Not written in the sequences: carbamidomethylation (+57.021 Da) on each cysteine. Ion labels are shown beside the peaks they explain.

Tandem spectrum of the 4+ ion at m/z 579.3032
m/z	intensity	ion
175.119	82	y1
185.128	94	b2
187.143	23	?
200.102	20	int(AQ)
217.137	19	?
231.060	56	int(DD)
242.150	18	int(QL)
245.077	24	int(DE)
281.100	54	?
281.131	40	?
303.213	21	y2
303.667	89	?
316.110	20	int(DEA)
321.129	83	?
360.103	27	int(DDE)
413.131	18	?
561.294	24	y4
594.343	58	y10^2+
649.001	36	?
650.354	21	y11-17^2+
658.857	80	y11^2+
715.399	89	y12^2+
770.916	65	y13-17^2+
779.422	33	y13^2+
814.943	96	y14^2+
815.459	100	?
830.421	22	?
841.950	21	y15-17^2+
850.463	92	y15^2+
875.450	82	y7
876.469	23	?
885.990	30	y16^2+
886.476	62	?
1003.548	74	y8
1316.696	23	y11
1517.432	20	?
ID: LADDEAAAQLEAIKNSIEEKR
How sure: 99%
Mods: none; Molecular formula: C97H164N28O37; Error: +1.1 ppm; Measured neutral mass: 2313.184 Da; Order not fixed by the main ion series: L1-A2, D3-E5, A12-I13, N15-I17

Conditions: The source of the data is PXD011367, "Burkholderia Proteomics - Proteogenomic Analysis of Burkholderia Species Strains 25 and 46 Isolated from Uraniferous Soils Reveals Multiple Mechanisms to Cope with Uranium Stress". Sample from Burkholderia sp. H5.7(2011). The sample: strain: SRS-46; genome: SAMN08567954; material: cells; treatment: untreated (no uranium); dose: 0 µM uranium; time: 1 day; medium: 4 M medium with 0.04% yeast extract. Proteolysis: trypsin. MS/MS acquired on Q Exactive.